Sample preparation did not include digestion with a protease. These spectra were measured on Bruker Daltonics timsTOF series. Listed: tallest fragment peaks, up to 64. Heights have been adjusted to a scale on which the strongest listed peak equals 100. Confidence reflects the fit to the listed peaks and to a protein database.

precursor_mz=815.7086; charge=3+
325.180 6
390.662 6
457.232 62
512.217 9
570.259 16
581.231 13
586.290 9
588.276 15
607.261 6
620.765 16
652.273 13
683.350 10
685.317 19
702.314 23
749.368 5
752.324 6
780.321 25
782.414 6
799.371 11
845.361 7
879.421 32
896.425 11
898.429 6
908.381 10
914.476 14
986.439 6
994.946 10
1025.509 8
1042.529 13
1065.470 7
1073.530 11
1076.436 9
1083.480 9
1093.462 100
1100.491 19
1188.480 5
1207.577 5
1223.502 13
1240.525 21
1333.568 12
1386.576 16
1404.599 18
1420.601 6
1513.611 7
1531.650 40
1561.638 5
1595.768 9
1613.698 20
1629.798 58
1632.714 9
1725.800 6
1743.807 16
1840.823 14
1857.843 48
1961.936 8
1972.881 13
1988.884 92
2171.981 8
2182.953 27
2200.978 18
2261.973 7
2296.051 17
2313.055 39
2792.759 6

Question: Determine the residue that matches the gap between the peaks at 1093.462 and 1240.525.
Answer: A residue mass of 147.068, that of phenylalanine (F), matches the observed gap of 147.063.

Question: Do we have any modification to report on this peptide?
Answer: No, none to report.

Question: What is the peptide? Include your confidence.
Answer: AQHDEAQQNAFYQVLNMPNLN
Certainty: 0.99
Alternatives: none found

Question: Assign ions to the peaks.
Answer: 1093.462 -> b10; 1988.884 -> b17; 457.232 -> y4; 1857.843 -> b16; 1531.650 -> b13; 2313.055 -> b20; 2182.953 -> b19-17; 780.321 -> b7; 702.314 -> y6; 1240.525 -> b11; 1613.698 -> b14-17; 1100.491 -> b19^2; 2296.051 -> b20-17; 1386.576 -> b12-17; 620.765 -> b11^2; 1743.807 -> b15; 588.276 -> y5; 1840.823 -> b16-17; 914.476 -> y8; 581.231 -> b5; 1223.502 -> b11-17; 652.273 -> b6; 1042.529 -> y9; 908.381 -> b8; 994.946 -> b17^2; 1076.436 -> b10-17; 1025.509 -> y9-17; 1065.470 -> a10; 390.662 -> b7^2; 752.324 -> a7; 986.439 -> b17-17^2; 325.180 -> internal-PNL; 1725.800 -> b15-18

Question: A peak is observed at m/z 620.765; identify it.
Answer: The ion at m/z 620.765 is b11^2, corresponding to the first 11 residues (AQHDEAQQNAF), charge 2+.